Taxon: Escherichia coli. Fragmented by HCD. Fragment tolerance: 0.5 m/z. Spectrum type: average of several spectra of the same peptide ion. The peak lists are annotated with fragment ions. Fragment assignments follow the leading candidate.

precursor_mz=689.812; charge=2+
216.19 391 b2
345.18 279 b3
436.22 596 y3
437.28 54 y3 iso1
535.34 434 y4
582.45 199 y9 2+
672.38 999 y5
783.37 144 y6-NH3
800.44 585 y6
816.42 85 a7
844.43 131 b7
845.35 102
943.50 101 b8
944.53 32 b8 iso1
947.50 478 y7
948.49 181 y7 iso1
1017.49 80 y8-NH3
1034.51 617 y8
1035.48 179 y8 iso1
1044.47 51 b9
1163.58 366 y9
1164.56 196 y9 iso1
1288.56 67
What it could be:
#1 TNESFQHVTC[Carbamidomethyl]R - secure
Molecular formula: C56H87N19O20S
Calculated monoisotopic mass: 1377.6095 Da
Intensity explained: 97%
Protein match: Quinoprotein glucose dehydrogenase (gcd, P15877)
Protein positions: 256-266
Species: Escherichia coli
Order not shown by the fragments: T1-N2, C10-R11